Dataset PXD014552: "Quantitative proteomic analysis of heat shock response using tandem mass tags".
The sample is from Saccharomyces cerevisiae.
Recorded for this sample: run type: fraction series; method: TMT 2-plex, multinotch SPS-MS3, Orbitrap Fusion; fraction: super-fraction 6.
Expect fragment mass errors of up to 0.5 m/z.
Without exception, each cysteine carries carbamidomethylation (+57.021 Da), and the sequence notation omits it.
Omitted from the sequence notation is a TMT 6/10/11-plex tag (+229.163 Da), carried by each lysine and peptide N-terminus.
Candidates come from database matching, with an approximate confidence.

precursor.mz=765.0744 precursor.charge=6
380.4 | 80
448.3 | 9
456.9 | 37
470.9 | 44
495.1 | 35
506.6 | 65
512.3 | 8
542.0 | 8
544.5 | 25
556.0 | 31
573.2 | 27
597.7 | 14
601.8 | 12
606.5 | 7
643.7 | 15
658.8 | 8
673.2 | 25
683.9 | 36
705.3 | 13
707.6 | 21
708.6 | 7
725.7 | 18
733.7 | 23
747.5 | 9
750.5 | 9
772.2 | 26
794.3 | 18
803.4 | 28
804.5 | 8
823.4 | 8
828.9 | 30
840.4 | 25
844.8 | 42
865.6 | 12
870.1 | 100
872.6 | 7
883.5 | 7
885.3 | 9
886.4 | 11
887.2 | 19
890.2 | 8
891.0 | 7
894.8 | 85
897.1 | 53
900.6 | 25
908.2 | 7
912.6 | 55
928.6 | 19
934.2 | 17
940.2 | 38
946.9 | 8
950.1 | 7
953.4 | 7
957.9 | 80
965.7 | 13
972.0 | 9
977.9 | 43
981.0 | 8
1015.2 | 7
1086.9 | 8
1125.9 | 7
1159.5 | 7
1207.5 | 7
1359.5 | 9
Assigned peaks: 380.4 [y5^2+] | 506.6 [b6^2+] | 897.1 [y18^3+] | 470.9 [b5^2+] | 977.9 [b15^2+ or y20^3+] | 844.8 [y11^2+] | 495.1 [y7^2+] | 556.0 [b7^2+] | 828.9 [b12^2+] | 803.4 [b4] | 772.2 [b11^2+] | 840.4 [y16^3+] | 707.6 [b10^2+] | 601.8 [y9^2+] | 885.3 [b13^2+] | 804.5 [b4 isotope] | 1125.9 [y24^3+] | 1159.5 [y25^3+] | 606.5 [b8^2+]
Candidate peptides:
  WLNCHAVTSDEILEGLNDDEKKQVDNDLGKGR - very strong
Mods: only the fixed ones
Chemical formula: C186[13C]16H326N50[15N]4O64S
Theoretical neutral mass: 4584.4054 Da
Share of listed intensity explained: 39%
Cleavages seen: 15 of 31
Observed mass: 4584.403 Da
Residues whose order the peaks leave open: W1-C4, S9-D10, G15-L16, N17-K21, K22-Q23, V24-D25, N26-D27, L28-R32